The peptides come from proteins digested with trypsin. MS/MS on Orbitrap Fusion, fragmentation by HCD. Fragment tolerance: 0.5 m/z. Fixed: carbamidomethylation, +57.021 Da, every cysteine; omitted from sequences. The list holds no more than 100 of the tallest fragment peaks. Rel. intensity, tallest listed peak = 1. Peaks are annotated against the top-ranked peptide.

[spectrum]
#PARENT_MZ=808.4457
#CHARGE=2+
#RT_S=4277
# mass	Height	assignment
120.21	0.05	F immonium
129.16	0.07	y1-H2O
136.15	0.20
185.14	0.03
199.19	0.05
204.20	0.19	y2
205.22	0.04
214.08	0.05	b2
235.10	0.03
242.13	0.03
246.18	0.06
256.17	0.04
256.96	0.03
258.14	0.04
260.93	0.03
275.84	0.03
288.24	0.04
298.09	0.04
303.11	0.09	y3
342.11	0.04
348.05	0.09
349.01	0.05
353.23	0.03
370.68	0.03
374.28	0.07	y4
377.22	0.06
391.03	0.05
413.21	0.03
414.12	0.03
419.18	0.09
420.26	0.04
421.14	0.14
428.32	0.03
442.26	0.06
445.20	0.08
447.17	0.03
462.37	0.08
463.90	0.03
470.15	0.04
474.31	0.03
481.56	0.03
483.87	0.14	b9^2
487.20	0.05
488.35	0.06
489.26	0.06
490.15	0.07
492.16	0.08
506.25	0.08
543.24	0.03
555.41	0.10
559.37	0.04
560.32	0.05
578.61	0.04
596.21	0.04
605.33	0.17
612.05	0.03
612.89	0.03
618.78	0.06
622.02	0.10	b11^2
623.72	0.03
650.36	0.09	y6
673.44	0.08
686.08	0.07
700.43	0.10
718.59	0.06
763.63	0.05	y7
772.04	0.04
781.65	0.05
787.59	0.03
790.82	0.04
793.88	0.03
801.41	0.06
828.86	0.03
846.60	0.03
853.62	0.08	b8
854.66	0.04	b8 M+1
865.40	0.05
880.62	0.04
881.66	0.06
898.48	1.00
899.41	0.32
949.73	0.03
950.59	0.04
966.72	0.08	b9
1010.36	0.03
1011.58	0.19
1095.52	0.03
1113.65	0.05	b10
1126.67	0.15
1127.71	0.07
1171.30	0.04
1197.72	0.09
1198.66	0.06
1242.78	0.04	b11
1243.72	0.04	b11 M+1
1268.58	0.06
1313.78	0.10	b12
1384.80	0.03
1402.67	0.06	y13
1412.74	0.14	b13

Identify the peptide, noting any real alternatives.
GRPVTVQDLFEAVGK (firm)

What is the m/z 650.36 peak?
Ion: y6. m/z: 650.36. Corresponds to the last 6 residues (FEAVGK), charge 1+.